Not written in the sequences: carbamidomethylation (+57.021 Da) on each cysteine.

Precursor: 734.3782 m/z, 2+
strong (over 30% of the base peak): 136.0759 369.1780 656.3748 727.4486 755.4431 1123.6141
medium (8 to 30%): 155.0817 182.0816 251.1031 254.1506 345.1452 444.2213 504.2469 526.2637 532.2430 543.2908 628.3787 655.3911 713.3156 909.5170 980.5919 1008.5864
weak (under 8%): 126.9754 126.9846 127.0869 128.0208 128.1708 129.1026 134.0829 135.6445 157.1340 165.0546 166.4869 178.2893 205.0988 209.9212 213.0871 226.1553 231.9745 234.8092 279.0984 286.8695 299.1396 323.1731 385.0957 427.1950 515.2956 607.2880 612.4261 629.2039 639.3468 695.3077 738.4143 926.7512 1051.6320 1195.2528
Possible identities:
1) DATRVIVPGVDYY (prob. 99%)
Chemical formula: C67H102N16O21; Monoisotopic mass: 1466.7405 Da; Precursor error: +0.9 ppm; Matched intensity: 86%; Taxon: Caenorhabditis elegans; Neutral mass: 1466.742 Da; Residues the ladder does not order: D1-R4, P8-G9
Assignments:
| m/z | ion |
|---|---|
| 127.0869 | int PG-CO |
| 136.0759 | Imm-Y |
| 155.0817 | int PG |
| 182.0816 | y(1) |
| 251.1031 | int DY-CO |
| 254.1506 | int VPG |
| 279.0984 | int DY |
| 345.1452 | y(2) |
| 369.1780 | int PGVD |
| 427.1950 | b(4)-NH3 |
| 444.2213 | b(4) |
| 515.2956 | a(5) |
| 526.2637 | b(5)-NH3 |
| 532.2430 | int PGVDY |
| 543.2908 | b(5) |
| 628.3787 | a(6) |
| 639.3468 | b(6)-NH3 |
| 656.3748 | b(6) |
| 695.3077 | y(6)-H2O |
| 713.3156 | y(6) |
| 727.4486 | a(7) |
| 738.4143 | b(7)-NH3 |
| 755.4431 | b(7) |
| 909.5170 | b(9) |
| 980.5919 | a(10) |
| 1008.5864 | b(10) |
| 1123.6141 | b(11) |

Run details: Source organism: Caenorhabditis elegans. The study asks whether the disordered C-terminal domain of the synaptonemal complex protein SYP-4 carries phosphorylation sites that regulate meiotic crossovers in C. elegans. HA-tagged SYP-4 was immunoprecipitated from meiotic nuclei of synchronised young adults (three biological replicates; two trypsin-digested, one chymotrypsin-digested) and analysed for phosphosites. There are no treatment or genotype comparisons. The sample: strain: syp-4::ha(ie29); gfp::cosa-1(meIs8); genotype: HA-tagged SYP-4, GFP-tagged COSA-1; material: meiotic nuclei from germline; time: young adult (48 hours after L1); medium: peptone-enriched nematode growth medium with E. coli OP50; treatment: bait: anti-HA antibody (SYP-4::HA); extract: anti-HA immunoprecipitation, in-gel digestion. Digestion: chymotrypsin.